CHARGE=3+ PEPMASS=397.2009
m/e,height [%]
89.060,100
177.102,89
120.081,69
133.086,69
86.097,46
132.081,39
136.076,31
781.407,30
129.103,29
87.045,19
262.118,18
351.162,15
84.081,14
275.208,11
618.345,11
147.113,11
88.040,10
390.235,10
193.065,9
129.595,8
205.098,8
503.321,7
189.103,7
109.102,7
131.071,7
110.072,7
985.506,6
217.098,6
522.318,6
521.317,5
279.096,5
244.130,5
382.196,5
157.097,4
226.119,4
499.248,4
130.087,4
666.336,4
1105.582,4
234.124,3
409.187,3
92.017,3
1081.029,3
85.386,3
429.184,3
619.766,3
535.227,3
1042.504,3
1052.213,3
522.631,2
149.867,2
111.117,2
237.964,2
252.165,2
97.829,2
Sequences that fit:
1. [+57.0215]-FGFYDLDKK, probability 0.70
Observed mass: 1188.581 Da
Annotated peaks:
* 84.081 = Imm-K-NH3
* 86.097 = Imm-L/I
* 88.040 = Imm-D
* 120.081 = Imm-F
* 129.103 = y1-H2O
* 129.595 = y2-NH3++
* 130.087 = y1-NH3
* 136.076 = Imm-Y
* 147.113 = y1
* 177.102 = a1
* 205.098 = b1
* 234.124 = a2
* 244.130 = int(DK)
* 252.165 = y4++
* 262.118 = b2
* 275.208 = y2
* 279.096 = int(YD)
* 390.235 = y3
* 409.187 = b3
* 503.321 = y4
* 618.345 = y5
* 781.407 = y6
* 985.506 = y8

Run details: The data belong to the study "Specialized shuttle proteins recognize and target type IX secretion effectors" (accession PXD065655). Organism of origin: Flavobacterium johnsoniae. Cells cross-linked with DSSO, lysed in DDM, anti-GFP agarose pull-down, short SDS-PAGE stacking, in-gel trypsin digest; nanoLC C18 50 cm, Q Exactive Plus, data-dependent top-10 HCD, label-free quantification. Sample conditions: strain: CJ1827 (streptomycin-resistant derivative of ATCC 17061); material: cell lysate; medium: Casitone Yeast Extract (CYE); extract: anti-GFP co-immunoprecipitation after DSSO cross-linking. Proteolytic enzyme: trypsin. The experiment used Q Exactive Plus as its mass spectrometer. Peaks come from MaxQuant's processed lists, in which most multiply charged fragments are given as 1+.